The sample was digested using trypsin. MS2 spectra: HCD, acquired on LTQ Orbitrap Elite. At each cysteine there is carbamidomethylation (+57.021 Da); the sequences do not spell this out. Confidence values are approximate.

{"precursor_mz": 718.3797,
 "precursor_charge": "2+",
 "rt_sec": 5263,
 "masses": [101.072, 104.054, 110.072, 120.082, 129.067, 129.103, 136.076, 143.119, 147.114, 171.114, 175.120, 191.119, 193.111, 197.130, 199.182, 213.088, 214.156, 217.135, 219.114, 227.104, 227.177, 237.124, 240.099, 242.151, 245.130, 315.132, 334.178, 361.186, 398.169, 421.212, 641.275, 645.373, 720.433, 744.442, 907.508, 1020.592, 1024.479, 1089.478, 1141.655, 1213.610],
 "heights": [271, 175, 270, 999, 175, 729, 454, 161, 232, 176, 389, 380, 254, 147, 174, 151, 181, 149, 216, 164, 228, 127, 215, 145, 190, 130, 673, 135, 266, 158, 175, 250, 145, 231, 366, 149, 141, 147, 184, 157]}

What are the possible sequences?
(ac)-SQGTLYVTQQIR
Confidence: 90%
Other possibilities: none close

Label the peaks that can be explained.
101.072  Imm-Q
136.076  Imm-Y
175.120  y1
240.099  b2-H2O
315.132  b3
398.169  b4-H2O
645.373  y5
744.442  y6
907.508  y7
1020.592  y8

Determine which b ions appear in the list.
b3.

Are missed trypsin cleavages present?
None were missed.